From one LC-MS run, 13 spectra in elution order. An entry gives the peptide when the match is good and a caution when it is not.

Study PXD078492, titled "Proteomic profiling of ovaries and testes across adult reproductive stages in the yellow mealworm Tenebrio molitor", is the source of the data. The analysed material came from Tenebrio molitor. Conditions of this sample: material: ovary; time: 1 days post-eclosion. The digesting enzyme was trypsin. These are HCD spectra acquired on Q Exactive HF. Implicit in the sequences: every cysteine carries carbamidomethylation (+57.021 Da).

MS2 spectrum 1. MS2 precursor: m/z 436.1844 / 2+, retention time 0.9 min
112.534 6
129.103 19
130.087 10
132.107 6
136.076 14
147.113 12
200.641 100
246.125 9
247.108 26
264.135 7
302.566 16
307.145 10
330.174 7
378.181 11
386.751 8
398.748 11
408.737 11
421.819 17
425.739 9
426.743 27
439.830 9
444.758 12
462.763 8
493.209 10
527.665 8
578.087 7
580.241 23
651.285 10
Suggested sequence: QYSDACK [good]
Theoretical neutral mass: 870.3542 Da
Precursor mass error: +0.1 ppm
Annotated peaks: y4^2 at 247.108 | y5 at 580.241 | y1-H2O at 129.103 | immonium Y at 136.076 | y1 at 147.113 | y3 at 378.181 | y4 at 493.209 | y1-NH3 at 130.087 | y2 at 307.145 | a2 at 264.135

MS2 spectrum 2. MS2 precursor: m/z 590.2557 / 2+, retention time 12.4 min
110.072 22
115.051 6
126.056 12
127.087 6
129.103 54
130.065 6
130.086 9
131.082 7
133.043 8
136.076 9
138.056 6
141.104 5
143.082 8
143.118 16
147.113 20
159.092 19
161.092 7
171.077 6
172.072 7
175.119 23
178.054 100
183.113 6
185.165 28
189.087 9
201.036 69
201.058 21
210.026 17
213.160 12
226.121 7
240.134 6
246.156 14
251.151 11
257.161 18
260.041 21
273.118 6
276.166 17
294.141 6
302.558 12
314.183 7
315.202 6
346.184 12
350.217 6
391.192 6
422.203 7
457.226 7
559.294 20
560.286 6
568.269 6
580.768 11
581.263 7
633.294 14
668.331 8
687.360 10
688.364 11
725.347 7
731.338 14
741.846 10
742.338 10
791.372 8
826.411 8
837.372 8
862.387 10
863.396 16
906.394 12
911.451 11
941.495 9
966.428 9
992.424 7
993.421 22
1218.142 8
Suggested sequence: WSDGTNQDTR [good]
Theoretical neutral mass: 1178.4952 Da
Precursor mass error: +1.4 ppm
Annotated peaks: y1 at 175.119 | y9 at 993.421 | immonium W at 159.092 | y2 at 276.166 | y5 at 633.294 | y8 at 906.394 | y7 at 791.372 | y3 at 391.192

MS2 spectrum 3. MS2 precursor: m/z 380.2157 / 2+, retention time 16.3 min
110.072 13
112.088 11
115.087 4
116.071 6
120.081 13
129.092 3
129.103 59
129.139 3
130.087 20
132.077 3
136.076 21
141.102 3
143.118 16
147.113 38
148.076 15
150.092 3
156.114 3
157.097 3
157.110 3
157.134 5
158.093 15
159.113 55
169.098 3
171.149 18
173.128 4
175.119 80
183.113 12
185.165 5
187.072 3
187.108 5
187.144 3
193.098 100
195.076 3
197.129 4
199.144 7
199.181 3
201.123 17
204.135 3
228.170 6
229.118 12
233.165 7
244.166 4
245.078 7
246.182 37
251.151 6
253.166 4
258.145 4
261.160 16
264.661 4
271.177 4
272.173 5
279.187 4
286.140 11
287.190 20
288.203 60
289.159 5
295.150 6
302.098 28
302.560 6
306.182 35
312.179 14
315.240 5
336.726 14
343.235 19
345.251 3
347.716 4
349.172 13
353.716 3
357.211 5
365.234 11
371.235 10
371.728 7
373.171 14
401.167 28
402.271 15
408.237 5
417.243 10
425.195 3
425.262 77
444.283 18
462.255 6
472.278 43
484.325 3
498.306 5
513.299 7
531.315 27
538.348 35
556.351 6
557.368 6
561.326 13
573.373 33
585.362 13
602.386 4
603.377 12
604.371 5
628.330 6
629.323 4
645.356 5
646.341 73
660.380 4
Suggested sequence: IDEGVVK [good]
Theoretical neutral mass: 758.4174 Da
Precursor mass error: -0.8 ppm
Annotated peaks: y6 at 646.341 | y1-H2O at 129.103 | y1 at 147.113 | y2 at 246.182 | y5 at 531.315 | y1-NH3 at 130.087 | a2 at 201.123 | y4 at 402.271 | b2 at 229.118 | y5-H2O at 513.299 | y2-H2O at 228.170 | y6-H2O at 628.330 | y3 at 345.251

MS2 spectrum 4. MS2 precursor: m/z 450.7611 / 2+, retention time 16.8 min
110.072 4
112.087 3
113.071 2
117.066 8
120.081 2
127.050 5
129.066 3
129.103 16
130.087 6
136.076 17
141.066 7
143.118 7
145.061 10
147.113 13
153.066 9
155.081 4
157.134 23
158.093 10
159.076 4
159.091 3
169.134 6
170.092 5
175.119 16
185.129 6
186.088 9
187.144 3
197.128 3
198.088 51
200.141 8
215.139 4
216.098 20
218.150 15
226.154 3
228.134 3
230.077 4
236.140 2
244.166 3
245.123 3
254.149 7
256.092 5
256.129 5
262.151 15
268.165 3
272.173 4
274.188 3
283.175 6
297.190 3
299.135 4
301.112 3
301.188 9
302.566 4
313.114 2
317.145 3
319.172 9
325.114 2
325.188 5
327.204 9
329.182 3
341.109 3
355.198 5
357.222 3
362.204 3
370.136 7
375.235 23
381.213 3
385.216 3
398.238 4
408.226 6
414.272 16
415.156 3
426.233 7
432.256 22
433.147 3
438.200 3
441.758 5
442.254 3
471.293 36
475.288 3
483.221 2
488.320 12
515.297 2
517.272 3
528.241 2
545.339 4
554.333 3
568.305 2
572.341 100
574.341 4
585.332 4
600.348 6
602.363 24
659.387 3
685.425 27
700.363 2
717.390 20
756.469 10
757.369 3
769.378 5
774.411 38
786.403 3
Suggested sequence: no confident match

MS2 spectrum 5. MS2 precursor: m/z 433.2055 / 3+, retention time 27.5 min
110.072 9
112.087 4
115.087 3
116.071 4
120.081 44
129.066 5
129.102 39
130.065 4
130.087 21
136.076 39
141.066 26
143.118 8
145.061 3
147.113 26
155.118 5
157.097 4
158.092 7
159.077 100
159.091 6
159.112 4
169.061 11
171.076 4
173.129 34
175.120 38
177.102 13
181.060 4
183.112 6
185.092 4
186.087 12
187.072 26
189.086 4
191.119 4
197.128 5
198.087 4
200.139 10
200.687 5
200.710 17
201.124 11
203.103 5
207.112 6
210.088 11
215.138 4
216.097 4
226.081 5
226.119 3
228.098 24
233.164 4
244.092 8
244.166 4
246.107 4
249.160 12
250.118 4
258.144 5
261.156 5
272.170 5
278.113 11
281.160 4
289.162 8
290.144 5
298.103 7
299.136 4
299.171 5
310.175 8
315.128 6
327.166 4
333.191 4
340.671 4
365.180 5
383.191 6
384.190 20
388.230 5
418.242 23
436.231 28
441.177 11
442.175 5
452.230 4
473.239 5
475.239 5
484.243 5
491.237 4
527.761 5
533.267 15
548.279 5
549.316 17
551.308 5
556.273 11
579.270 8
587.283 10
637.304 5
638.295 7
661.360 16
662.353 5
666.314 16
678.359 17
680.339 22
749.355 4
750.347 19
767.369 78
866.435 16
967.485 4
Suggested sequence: DAGSTVSFDKDR [firm]
Theoretical neutral mass: 1296.5946 Da
Precursor mass error: +0.0 ppm
Annotated peaks: a2 at 159.077 | y6 at 767.369 | immonium F at 120.081 | y1 at 175.120 | int TV-CO at 173.129 | b2 at 187.072 | int GST-H2O at 228.098 | y3 at 418.242 | y5 at 680.339 | y6^2 at 384.190 | y6-NH3 at 750.347 | y7 at 866.435 | y4 at 533.267 | b2-H2O at 169.061 | int TV at 201.124 | y10^2 at 556.273 | b3 at 244.092 | y1-NH3 at 158.092 | int TV-H2O at 183.112 | y8^2 at 484.243 | b3-H2O at 226.081 | y2 at 290.144 | int AG at 129.066 | y8-H2O^2 at 475.239 | y9^2 at 527.761 | int ST-H2O at 171.076 | int ST at 189.086 | a3 at 216.097 | y6-H2O at 749.355 | y8 at 967.485 | int GST at 246.107 | immonium R-NH3 at 112.087 | y5^2 at 340.671 | int GS at 145.061

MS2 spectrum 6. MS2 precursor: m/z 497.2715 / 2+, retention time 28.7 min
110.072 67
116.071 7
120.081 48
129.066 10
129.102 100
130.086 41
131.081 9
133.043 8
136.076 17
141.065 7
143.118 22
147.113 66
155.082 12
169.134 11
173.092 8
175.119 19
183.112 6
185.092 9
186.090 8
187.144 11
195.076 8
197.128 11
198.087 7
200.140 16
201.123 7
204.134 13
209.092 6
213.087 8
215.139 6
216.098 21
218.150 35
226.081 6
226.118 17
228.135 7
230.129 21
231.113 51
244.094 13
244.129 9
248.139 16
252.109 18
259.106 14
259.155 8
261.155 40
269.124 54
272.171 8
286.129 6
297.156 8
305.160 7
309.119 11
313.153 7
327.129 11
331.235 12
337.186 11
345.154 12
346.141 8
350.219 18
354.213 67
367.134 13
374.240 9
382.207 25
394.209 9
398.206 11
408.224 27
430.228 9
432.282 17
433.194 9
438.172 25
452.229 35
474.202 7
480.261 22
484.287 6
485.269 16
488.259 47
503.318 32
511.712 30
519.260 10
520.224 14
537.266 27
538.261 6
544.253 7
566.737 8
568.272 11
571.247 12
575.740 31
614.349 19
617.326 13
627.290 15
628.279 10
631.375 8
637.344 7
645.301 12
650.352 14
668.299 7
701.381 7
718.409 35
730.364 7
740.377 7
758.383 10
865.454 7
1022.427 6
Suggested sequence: QFSQATLAK [firm]
Theoretical neutral mass: 992.5291 Da
Precursor mass error: -0.7 ppm
Annotated peaks: y1-H2O at 129.102 | y1 at 147.113 | immonium F at 120.081 | y1-NH3 at 130.086 | y2 at 218.150 | y7 at 718.409 | y5 at 503.318 | y6-NH3 at 614.349 | y4 at 432.282 | y2-H2O at 200.140 | a2 at 248.139 | b2-NH3 at 259.106 | y3 at 331.235 | b6-H2O at 645.301 | b3-H2O at 345.154 | b7-H2O at 758.383 | b3-NH3 at 346.141 | y6 at 631.375 | b5-H2O at 544.253 | y2-NH3 at 201.123 | b4-NH3 at 474.202 | y7-NH3 at 701.381
Apparently also in the isolation window: QGGTIEFGGK, 2+, precursor 497.25. Ions: y2 at 204.134 | y3 at 261.155 | y4 at 408.224 | y5 at 537.266 | y6 at 650.352

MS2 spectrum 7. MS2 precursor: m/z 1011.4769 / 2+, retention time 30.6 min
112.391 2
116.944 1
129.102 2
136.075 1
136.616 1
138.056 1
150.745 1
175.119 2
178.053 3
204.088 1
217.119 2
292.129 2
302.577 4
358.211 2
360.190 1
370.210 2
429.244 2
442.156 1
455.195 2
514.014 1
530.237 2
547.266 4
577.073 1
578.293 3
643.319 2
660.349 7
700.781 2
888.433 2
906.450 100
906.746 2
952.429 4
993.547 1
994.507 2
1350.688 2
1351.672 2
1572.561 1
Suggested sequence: no confident match

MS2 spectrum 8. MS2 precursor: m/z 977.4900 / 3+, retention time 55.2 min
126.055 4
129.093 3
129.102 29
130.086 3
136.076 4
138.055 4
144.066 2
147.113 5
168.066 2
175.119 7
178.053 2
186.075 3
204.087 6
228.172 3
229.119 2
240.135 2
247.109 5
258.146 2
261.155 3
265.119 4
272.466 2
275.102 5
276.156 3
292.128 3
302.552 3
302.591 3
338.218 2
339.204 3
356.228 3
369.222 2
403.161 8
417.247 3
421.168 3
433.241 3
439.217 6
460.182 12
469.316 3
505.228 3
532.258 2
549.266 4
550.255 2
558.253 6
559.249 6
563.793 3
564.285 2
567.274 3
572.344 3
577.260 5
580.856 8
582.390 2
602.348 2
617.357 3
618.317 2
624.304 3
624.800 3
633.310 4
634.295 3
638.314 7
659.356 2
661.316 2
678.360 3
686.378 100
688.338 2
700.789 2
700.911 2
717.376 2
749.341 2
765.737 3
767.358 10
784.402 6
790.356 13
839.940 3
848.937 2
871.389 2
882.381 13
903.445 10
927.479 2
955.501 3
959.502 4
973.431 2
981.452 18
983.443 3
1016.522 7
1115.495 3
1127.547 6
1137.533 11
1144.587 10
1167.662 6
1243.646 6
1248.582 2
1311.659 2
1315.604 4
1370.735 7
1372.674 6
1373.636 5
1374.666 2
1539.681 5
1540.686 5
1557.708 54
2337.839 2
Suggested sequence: not identified

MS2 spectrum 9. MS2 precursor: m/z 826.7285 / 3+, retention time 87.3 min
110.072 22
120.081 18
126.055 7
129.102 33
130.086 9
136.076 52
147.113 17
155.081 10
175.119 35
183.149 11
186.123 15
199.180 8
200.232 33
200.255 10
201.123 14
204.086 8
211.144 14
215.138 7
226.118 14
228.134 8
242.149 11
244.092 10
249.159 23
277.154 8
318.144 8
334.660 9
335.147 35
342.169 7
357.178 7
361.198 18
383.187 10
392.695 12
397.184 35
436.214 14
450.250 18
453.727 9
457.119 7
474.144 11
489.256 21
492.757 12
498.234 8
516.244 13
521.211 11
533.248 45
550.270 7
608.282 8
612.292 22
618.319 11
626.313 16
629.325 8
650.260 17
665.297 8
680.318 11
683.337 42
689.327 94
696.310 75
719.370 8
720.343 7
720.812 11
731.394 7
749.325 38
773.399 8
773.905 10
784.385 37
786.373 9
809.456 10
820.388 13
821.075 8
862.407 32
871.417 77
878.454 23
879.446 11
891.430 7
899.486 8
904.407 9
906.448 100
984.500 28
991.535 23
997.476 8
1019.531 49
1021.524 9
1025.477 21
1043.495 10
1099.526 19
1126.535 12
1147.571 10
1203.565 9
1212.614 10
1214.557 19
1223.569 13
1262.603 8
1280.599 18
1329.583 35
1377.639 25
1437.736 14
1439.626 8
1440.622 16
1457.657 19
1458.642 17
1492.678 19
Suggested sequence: no peptide assigned

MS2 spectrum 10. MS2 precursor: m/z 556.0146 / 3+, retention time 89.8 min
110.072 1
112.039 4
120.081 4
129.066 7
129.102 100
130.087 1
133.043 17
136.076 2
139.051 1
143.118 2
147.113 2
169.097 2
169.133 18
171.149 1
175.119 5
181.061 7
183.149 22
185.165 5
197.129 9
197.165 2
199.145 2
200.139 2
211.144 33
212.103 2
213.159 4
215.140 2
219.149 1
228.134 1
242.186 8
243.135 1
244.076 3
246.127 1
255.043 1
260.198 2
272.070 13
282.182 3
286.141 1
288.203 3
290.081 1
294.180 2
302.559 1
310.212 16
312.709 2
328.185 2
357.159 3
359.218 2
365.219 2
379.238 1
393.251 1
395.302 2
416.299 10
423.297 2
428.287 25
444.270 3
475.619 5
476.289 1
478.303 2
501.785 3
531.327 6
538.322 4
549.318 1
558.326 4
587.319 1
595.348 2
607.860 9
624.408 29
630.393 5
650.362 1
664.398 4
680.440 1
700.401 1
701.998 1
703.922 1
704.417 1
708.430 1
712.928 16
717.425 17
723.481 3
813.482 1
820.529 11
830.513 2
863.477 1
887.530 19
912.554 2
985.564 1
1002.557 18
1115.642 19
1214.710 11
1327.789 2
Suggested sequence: IKPLVLDGLSVDKLR [firm]
Theoretical neutral mass: 1665.0189 Da
Precursor mass error: +1.8 ppm
Annotated peaks: y10 at 1115.642 | y8 at 887.530 | y9 at 1002.557 | y6 at 717.425 | y13^2 at 712.928 | int PLV at 310.212 | y11 at 1214.710 | y3 at 416.299 | y11^2 at 607.860 | b2 at 242.186 | y4 at 531.327 | y1 at 175.119 | y5 at 630.393 | y13^3 at 475.619 | int PLVLD at 538.322 | y10^2 at 558.326 | y12^2 at 664.398 | y8^2 at 444.270 | y2 at 288.203 | y9^2 at 501.785 | y6^2 at 359.218 | y7 at 830.513 | int PLVL at 423.297 | y3-NH3^2 at 200.139 | int PLVLDG at 595.348 | int VLD at 328.185 | y12 at 1327.789 | y13-NH3^2 at 704.417 | y7-NH3 at 813.482 | y13-H2O^2 at 703.922 | y10-H2O^2 at 549.318 | y6-NH3 at 700.401 | int LDG at 286.141

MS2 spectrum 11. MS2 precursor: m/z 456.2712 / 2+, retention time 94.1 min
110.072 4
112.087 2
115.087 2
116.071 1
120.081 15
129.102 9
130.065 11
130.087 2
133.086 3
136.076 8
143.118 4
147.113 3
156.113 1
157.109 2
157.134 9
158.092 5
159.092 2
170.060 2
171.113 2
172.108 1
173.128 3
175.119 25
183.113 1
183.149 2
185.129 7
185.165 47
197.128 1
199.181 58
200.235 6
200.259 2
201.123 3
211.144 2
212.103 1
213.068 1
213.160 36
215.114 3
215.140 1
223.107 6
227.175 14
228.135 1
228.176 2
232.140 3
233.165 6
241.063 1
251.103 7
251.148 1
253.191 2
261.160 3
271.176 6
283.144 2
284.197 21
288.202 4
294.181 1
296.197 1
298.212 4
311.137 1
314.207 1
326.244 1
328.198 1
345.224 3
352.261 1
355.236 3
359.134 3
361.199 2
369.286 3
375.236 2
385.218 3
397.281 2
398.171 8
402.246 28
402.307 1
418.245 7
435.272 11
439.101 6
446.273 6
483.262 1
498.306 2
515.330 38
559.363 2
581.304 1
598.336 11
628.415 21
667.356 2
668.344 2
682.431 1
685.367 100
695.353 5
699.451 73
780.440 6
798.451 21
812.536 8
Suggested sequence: LLSYFIR [good]
Theoretical neutral mass: 910.5276 Da
Precursor mass error: +0.2 ppm
Annotated peaks: y5 at 685.367 | a2 at 199.181 | y1 at 175.119 | y6 at 798.451 | immonium F at 120.081 | b2 at 227.175 | y4 at 598.336 | y3 at 435.272 | int SYF at 398.171 | immonium Y at 136.076 | y3-NH3 at 418.245 | y2-NH3 at 271.176 | y6-H2O at 780.440 | y1-NH3 at 158.092 | y2 at 288.202 | y5-NH3 at 668.344 | y5-H2O at 667.356 | immonium R-NH3 at 112.087 | y1-H2O at 157.109 | y4-NH3 at 581.304 | b3 at 314.207 | b3-H2O at 296.197
Apparently also in the isolation window: VLAILGLGR, 2+, precursor 456.31. Ions: b2 at 213.160 | y2 at 232.140 | b3 at 284.197 | y3 at 345.224 | b4 at 397.281 | y4 at 402.246 | y5 at 515.330 | y6 at 628.415 | y7 at 699.451 | y8 at 812.536

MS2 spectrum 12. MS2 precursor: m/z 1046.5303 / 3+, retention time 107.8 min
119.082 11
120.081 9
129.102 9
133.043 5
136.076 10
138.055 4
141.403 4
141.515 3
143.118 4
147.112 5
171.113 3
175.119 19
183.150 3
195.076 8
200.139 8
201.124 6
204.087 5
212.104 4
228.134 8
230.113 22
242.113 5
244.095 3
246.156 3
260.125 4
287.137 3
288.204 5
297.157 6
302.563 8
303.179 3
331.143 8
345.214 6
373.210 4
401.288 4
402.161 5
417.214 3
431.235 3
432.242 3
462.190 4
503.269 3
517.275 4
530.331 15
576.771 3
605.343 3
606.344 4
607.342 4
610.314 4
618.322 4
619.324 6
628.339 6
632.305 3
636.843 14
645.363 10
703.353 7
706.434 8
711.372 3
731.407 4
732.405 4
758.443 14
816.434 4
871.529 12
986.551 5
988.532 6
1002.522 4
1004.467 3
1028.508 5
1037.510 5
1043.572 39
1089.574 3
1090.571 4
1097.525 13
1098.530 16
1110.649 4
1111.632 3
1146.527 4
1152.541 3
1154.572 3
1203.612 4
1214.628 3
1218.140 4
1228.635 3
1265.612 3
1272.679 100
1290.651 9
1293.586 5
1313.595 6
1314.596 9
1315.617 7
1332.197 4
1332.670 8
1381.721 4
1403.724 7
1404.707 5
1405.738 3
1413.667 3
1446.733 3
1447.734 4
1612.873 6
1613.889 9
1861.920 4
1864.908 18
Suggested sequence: unknown

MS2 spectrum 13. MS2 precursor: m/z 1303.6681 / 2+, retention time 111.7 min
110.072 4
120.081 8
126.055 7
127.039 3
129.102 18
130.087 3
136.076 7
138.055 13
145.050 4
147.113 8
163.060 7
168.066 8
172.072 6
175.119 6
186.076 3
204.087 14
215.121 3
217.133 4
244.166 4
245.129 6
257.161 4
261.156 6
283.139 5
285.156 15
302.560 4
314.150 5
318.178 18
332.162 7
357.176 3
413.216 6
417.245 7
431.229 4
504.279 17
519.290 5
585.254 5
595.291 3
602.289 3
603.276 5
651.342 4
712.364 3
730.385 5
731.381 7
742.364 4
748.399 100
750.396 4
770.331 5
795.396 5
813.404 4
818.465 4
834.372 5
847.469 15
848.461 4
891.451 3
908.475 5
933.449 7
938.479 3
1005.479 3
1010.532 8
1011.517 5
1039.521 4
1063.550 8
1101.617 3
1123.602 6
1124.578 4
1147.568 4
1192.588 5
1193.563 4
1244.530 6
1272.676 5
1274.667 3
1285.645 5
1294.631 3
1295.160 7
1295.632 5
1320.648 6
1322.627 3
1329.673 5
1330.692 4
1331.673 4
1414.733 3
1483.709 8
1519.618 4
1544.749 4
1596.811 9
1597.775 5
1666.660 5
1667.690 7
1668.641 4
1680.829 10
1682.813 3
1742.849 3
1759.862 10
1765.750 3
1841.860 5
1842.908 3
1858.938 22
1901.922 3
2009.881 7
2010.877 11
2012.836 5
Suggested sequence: NGILDQATIHEQYLYVPFSVGNK [firm]
Theoretical neutral mass: 2605.3177 Da
Precursor mass error: +1.5 ppm
Annotated peaks: y7 at 748.399 | b16 at 1858.938 | y1-H2O at 129.102 | y3 at 318.178 | y5 at 504.279 | y8 at 847.469 | b3 at 285.156 | b15 at 1759.862 | y14 at 1680.829 | b14 at 1596.811 | y9 at 1010.532 | b10 at 1063.550 | b13 at 1483.709 | y1 at 147.113 | immonium F at 120.081 | y7-NH3 at 731.381 | y4 at 417.245 | immonium Y at 136.076 | int PFS at 332.162 | precursor-NH3^2 at 1295.160 | int PF at 245.129 | y2 at 261.156 | b2 at 172.072 | y10 at 1123.602 | b12 at 1320.648 | y7-H2O at 730.385 | b8-H2O at 795.396 | int PFS-H2O at 314.150 | b9-H2O at 908.475 | b11 at 1192.588 | y6 at 651.342 | b8 at 813.404 | immonium H at 110.072 | int PF-CO at 217.133 | b13^2 at 742.364 | a3 at 257.161 | int VPFS at 431.229 | y1-NH3 at 130.087 | b15-NH3 at 1742.849 | y12 at 1414.733 | b7 at 712.364 | int LDQ at 357.176 | int PFSVGN at 602.289